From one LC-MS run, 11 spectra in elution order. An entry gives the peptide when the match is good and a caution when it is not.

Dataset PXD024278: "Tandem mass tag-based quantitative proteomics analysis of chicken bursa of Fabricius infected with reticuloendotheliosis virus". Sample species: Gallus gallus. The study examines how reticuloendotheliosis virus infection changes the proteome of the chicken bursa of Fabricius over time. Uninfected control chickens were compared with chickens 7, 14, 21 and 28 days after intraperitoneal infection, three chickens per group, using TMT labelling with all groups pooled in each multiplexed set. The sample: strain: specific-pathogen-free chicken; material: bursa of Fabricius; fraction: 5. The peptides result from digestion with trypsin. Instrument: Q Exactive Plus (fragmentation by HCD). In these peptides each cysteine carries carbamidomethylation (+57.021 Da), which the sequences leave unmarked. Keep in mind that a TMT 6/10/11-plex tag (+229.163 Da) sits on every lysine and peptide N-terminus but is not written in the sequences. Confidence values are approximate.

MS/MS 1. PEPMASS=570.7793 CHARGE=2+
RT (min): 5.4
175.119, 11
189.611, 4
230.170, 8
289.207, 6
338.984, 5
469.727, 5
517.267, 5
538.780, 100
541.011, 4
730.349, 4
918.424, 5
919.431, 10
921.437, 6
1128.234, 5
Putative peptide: no reliable match

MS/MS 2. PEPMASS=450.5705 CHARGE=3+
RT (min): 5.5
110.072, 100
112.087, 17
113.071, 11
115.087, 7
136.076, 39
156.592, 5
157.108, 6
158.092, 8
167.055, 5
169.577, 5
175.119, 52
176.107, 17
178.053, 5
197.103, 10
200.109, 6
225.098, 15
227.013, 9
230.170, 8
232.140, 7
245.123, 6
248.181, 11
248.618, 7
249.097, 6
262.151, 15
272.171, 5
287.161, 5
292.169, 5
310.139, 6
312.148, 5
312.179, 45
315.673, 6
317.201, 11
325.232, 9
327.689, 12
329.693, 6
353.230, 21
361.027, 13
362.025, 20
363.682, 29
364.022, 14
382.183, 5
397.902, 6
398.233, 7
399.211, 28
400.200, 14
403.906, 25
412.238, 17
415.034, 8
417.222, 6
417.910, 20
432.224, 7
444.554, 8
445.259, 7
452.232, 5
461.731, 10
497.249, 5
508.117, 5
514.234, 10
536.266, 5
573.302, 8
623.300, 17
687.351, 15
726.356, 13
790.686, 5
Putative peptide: no reliable match

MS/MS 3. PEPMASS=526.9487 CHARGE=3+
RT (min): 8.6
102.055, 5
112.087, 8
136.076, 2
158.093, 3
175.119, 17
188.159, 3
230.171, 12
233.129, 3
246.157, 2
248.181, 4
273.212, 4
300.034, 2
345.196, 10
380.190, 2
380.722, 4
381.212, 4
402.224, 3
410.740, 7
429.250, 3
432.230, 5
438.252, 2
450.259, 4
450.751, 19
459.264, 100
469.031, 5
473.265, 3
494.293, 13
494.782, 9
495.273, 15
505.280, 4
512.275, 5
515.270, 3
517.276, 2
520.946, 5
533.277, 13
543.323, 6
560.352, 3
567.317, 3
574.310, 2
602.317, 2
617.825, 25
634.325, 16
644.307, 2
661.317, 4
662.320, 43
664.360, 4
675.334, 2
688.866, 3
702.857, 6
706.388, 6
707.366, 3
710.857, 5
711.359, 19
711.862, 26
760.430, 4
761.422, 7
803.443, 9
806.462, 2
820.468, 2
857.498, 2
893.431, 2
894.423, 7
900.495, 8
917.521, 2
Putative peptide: unidentified

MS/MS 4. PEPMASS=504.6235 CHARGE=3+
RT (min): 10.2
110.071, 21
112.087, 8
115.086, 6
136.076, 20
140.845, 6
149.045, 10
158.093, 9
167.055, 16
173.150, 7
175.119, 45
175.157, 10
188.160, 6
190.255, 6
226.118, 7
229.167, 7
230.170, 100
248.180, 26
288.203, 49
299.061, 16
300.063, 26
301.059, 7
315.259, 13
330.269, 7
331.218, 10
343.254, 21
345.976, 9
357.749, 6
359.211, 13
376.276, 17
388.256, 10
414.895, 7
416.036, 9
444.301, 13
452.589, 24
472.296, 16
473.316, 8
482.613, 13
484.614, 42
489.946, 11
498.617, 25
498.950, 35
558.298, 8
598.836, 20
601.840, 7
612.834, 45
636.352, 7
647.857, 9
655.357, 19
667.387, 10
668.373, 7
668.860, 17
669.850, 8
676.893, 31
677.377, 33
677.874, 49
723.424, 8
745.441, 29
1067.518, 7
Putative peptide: no reliable match

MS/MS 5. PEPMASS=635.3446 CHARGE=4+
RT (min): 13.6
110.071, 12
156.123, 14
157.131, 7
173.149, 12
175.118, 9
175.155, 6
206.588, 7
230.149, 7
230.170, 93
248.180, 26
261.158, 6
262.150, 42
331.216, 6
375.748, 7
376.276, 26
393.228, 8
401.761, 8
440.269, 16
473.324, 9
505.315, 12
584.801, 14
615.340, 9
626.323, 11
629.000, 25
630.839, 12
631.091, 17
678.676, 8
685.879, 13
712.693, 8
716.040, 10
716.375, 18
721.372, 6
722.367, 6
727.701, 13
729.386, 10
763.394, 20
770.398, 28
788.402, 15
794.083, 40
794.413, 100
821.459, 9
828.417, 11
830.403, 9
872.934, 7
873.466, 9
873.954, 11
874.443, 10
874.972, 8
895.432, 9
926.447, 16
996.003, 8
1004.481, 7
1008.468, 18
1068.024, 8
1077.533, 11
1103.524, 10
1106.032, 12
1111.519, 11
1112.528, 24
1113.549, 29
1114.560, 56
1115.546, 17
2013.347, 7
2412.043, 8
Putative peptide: YKECESKYEEEK
Confidence: 90%
Modified residues: only the fixed ones
Matched intensity: 29%
Order taken from the database: C4-E5, S6-K7
Peak annotations: 376.276 = y1; 505.315 = y2; 763.394 = y4; 926.447 = y5; 685.879 = y7 2+; 830.403 = y9 2+; 716.040 = y11 3+; 393.228 = b1; 375.748 = b2 2+; 440.269 = b3 2+; 584.801 = b5 2+; 678.676 = b10 3+; 630.839 = p-H2O 4+; 631.091 = p-NH3 4+; 230.170 = cleaved tag; 716.375 = y11 3+ isotope

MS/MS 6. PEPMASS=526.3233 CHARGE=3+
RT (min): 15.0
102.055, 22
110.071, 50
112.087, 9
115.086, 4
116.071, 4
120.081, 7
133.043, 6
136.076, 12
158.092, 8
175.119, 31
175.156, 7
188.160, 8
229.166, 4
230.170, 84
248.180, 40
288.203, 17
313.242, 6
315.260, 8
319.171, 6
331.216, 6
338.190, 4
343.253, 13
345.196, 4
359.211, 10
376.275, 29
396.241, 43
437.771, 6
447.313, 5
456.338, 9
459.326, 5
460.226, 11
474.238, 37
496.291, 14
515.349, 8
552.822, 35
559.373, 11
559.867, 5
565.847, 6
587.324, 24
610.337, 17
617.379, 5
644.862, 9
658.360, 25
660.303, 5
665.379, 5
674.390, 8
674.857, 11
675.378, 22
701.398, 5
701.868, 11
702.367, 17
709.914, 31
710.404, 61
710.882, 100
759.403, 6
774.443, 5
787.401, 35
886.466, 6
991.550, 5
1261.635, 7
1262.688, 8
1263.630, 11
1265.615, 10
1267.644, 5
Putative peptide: EDLAEGKK
Confidence: 80%
Peak annotations: 376.275 = y1; 359.211 = b1; 474.238 = b2; 587.324 = b3; 658.360 = b4; 787.401 = b5; 331.216 = a1; 759.403 = a5; 102.055 = E immonium; 230.170 = cleaved tag

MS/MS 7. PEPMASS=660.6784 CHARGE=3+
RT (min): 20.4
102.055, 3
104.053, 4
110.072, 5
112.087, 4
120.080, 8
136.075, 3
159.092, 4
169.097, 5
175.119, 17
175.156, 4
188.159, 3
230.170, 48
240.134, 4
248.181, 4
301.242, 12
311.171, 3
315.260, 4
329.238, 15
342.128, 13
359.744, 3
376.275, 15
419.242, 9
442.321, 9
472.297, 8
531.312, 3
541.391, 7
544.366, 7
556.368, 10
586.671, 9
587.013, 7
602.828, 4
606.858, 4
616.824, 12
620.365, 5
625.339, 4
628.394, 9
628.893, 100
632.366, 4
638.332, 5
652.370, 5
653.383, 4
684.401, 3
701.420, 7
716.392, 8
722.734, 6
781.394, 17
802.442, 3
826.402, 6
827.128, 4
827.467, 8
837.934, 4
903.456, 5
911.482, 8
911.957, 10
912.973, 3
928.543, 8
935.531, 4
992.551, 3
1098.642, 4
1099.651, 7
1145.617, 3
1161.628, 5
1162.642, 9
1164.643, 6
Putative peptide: VMATTGGTNLRDDIMR
Confidence: 60%
Peak annotations: 175.119 = y1; 419.242 = y3; 826.402 = y15 2+; 329.238 = b1; 531.312 = b3; 632.366 = b4; 781.394 = b13 2+; 837.934 = b14 2+; 903.456 = b15 2+; 301.242 = a1; 104.053 = M immonium; 112.087 = R-NH3 immonium; 230.170 = cleaved tag

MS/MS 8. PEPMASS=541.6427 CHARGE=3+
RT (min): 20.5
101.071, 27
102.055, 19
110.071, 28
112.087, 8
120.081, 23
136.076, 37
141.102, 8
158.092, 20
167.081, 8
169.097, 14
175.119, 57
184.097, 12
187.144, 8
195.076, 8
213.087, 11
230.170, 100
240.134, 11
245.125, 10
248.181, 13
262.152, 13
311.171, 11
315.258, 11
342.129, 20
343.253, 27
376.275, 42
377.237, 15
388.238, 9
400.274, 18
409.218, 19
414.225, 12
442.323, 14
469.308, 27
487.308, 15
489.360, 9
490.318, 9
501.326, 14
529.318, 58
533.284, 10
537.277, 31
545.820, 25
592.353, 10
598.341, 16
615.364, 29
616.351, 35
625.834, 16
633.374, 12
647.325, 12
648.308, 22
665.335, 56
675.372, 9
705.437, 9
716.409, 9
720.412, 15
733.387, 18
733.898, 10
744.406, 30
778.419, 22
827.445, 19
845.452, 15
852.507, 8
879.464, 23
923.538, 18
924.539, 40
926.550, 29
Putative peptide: unknown
Several fragments fit a peptide of similar m/z: LGESQTLQQFSR, charge 3, m/z 541.63; its peaks: 175.119 = y1; 262.152 = y2; 400.274 = b2; 409.218 = y3; 529.318 = b3; 537.277 = y4; 616.351 = b4; 665.335 = y5; 744.406 = b5; 778.419 = y6; 845.452 = b6; 879.464 = y7

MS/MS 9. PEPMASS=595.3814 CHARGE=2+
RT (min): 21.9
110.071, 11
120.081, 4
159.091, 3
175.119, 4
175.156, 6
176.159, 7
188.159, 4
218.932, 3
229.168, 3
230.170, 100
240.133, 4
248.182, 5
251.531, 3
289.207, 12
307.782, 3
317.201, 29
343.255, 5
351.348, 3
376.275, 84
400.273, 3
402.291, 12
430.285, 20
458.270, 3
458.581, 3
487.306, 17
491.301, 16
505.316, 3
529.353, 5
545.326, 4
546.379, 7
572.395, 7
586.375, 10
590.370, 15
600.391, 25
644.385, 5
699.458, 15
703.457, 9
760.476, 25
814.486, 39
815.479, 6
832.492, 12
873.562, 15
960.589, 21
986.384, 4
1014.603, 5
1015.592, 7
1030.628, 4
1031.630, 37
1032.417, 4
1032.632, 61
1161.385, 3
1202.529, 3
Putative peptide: SLGLVDK
Confidence: 95%
Modified residues: only the fixed ones
Matched intensity: 63%
Order taken from the database: none
Peak annotations: 376.275 = y1; 491.301 = y2; 590.370 = y3; 703.457 = y4; 760.476 = y5; 873.562 = y6; 317.201 = b1; 430.285 = b2; 487.306 = b3; 600.391 = b4; 699.458 = b5; 814.486 = b6; 289.207 = a1; 402.291 = a2; 572.395 = a4; 586.375 = p-H2O 2+; 230.170 = cleaved tag

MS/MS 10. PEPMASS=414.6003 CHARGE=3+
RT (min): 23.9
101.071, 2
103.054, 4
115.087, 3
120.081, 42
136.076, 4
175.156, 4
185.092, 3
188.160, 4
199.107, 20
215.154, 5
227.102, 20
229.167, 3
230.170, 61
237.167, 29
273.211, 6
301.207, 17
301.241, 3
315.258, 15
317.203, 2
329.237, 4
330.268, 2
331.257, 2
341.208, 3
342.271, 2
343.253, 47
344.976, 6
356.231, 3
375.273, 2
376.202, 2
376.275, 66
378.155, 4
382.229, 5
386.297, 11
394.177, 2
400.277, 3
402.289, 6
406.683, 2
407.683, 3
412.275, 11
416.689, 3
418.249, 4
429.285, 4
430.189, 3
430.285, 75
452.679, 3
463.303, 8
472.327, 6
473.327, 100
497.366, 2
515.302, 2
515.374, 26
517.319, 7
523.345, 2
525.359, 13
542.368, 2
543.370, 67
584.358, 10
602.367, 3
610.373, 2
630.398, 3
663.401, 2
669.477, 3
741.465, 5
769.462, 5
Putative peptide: LSIPEPK
Confidence: 90%
Modified residues: only the fixed ones
Matched intensity: 73%
Order taken from the database: none
Peak annotations: 376.275 = y1; 473.327 = y2; 237.167 = y2 2+; 602.367 = y3; 343.253 = b1; 430.285 = b2; 543.370 = b3; 769.462 = b5; 584.358 = y3-H2O; 341.208 = y4-H2O 2+; 412.275 = b2-H2O; 525.359 = b3-H2O; 315.258 = a1; 402.289 = a2; 515.374 = a3; 741.465 = a5; 199.107 = internal PE-CO; 227.102 = internal PE; 230.170 = cleaved tag

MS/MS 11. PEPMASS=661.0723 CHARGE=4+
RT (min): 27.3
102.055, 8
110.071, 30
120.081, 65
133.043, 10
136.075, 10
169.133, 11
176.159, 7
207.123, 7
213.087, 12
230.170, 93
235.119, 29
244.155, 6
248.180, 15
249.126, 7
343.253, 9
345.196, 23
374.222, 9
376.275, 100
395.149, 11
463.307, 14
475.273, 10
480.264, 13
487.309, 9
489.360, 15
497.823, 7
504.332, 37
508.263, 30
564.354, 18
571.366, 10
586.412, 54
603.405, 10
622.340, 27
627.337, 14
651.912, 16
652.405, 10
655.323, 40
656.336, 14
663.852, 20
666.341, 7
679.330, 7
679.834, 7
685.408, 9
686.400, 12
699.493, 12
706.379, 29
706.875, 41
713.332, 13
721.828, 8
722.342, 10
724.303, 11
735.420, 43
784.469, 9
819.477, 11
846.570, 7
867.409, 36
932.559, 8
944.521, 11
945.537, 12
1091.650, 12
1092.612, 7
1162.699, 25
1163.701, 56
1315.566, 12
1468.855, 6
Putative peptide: DYFPDFEGDPHCLTDVQK
Confidence: 99%
Modified residues: only the fixed ones
Matched intensity: 49%
Order taken from the database: P4-D5, F6-D9, P10-C12, T14-D15
Peak annotations: 376.275 = y1; 504.332 = y2; 603.405 = y3; 819.477 = y5; 932.559 = y6; 663.852 = y9 2+; 345.196 = b1; 508.263 = b2; 655.323 = b3; 867.409 = b5; 1315.566 = b9; 487.309 = y2-NH3; 244.155 = y2-NH3 2+; 480.264 = a2; 627.337 = a3; 395.149 = internal PHC; 724.303 = internal PHCLTD; 102.055 = E immonium; 110.071 = H immonium; 120.081 = F immonium; 133.043 = C(cam) immonium; 136.075 = Y immonium; 230.170 = cleaved tag